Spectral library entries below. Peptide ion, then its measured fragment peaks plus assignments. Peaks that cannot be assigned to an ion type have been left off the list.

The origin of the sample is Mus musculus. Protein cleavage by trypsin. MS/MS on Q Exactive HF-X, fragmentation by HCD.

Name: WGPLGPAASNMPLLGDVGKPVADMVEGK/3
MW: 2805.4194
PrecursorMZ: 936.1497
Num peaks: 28
204.134 24 y2
211.143 15 int. PL
226.119 18 int. GPA
244.108 18 b2
268.166 21 int. GPL
315.166 17 y3-18
333.174 18 y3
341.160 30 b3
426.250 30 a4
454.245 16 b4
483.270 40 a5
511.267 32 b5
563.284 39 y5
572.247 20 int. PAASNM
862.962 29 y17^2
919.483 17 y18-18^2
927.460 15 y9-18
945.467 100 y9
1029.008 21 y20^2
1064.529 24 y21^2
1082.512 25 b11
1130.581 42 y11
1148.598 72 y23^2
1168.586 14 y24-17^2
1177.101 39 y24^2
1401.708 39 y14
1514.762 18 y15
1724.923 50 y17
Estimated confidence: 99%

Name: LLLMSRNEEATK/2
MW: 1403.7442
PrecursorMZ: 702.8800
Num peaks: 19
129.102 100 y1-18
130.086 34 y1-17
147.113 82 y1
199.180 85 a2
227.176 77 b2
230.150 17 y2-18
248.160 51 y2
319.198 28 y3
340.260 19 b3
589.795 38 y10^2
646.337 26 y11^2
693.875 35 parent-18^2
934.461 26 y8
957.516 14 b8
1065.499 34 y9
1086.556 41 b9
1157.598 38 b10
1178.572 44 y10
1258.637 23 b11
Estimated confidence: 99%